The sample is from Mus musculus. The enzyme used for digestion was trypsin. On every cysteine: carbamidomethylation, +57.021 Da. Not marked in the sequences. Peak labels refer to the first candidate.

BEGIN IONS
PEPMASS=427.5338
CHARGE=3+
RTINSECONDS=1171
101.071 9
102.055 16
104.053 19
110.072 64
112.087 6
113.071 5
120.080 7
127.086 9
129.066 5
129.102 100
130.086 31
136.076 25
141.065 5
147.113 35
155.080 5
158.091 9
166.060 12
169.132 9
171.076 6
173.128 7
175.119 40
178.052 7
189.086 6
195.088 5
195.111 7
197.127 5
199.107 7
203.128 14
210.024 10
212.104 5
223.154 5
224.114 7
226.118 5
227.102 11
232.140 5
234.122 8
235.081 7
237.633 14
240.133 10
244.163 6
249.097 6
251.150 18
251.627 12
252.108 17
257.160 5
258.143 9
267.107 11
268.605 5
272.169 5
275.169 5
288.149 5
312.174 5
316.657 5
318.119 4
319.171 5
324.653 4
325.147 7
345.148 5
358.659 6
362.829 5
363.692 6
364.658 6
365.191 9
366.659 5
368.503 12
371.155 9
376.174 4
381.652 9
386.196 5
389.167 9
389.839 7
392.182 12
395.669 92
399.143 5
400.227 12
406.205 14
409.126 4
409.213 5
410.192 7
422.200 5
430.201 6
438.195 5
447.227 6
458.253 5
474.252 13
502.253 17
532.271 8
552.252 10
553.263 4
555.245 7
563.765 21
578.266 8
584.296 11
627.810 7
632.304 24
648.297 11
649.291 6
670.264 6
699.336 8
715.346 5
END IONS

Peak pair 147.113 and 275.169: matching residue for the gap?
Between the peaks lies a gap of 128.056, matching glutamine (Q), for which the residue mass is 128.059.

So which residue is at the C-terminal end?
Lysine, written K.

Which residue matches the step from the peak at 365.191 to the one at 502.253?
The gap amounts to 137.062; the matching residue is histidine (H) at residue mass 137.059.

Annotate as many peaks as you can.
immonium Q at 101.071, immonium E at 102.055, immonium M at 104.053, immonium H at 110.072, y1-18 at 129.102, y1-17 at 130.086, y1 at 147.113, a2 at 223.154, b2 at 251.150, b4^2+ at 251.627, y2-18 at 257.160, y2-17 at 258.143, y2 at 275.169, y5^2+ at 316.657, b5^2+ at 325.147, b3 at 365.191, int HNH at 389.167, y9^3+ at 389.839, int NHM[Oxidation] at 399.143, y3 at 406.205, b7^2+ at 438.195, b4 at 502.253, y5 at 632.304, b5 at 649.291, y6-64 at 715.346

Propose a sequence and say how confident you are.
IHNHM[Oxidation]PEMQK 99%